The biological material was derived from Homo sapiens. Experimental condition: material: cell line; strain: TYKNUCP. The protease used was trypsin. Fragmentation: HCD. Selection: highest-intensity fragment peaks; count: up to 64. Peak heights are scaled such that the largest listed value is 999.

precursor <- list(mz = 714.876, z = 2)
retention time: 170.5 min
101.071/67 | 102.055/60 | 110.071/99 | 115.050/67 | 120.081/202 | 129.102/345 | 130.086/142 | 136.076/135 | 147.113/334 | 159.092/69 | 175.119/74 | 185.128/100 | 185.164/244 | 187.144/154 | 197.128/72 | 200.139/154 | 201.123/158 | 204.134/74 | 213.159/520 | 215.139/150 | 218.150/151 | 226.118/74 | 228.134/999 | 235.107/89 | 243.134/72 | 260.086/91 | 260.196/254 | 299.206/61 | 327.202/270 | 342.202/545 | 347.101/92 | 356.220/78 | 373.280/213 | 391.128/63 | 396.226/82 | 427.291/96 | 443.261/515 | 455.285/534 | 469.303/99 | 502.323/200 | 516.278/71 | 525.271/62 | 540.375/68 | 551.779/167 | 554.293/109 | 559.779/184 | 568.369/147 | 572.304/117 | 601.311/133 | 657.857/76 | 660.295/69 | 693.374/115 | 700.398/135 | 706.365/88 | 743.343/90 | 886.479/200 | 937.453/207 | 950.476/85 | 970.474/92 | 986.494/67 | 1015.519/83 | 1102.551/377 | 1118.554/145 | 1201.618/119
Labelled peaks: y1 (147.113), y2 (218.150), y4 (443.261), y5 (572.304), y6 (700.398), y7 (886.479), y8 (1015.519), y9 (1102.551), y9++ (551.779), y10 (1201.618), y10++ (601.311), y11++ (657.857), b1 (115.050), b2 (228.134), b3 (327.202), b8 (986.494), y1-H2O (129.102), y1-NH3 (130.086), y2-NH3 (201.123), y5-H2O (554.293), b4-H2O (396.226), b5-H2O (525.271), a2 (200.139), a3 (299.206), precursor-NH3++ (706.365), int LV-CO (185.164), int LV (213.159), int PQ (226.118), imm. Q (101.071), imm. E (102.055), imm. W (159.092)
ID: [+43.0058]-ALVSEWKEPQAK
Conf.: 99%
Modifications: carbamylation on the N-terminus
Chemical formula: C64H101N17O20
Explained intensity: 56%
Species: Homo sapiens
Measured neutral mass: 1427.737 Da
Stretches of unproven order: P9-Q10